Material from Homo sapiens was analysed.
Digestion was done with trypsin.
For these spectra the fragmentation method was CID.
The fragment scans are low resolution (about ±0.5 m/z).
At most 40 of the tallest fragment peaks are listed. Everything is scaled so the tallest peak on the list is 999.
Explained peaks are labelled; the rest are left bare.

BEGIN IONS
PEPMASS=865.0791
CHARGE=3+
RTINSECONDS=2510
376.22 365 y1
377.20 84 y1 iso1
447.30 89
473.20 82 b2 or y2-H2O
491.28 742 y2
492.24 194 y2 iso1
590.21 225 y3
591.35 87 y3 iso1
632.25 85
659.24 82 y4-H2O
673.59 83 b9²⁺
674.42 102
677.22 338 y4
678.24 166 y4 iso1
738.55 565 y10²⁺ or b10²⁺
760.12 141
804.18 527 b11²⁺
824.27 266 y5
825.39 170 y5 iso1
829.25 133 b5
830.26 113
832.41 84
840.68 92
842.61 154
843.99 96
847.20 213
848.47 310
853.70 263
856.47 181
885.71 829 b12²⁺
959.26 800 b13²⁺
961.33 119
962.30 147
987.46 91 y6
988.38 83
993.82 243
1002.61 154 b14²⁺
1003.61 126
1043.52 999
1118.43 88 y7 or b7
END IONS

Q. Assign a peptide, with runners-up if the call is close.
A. [TMT6plex]-ENNIEEC[Carbamidomethyl]DLEMYFSVDK[TMT6plex]
Posterior probability: 0.99

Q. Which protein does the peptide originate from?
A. E3 ubiquitin-protein ligase Itchy homolog (ITCH, Q96J02), residues 693 to 709.

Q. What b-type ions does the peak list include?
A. b5, b9, b11, b12, b13 and b14.

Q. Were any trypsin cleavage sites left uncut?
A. Count: 0.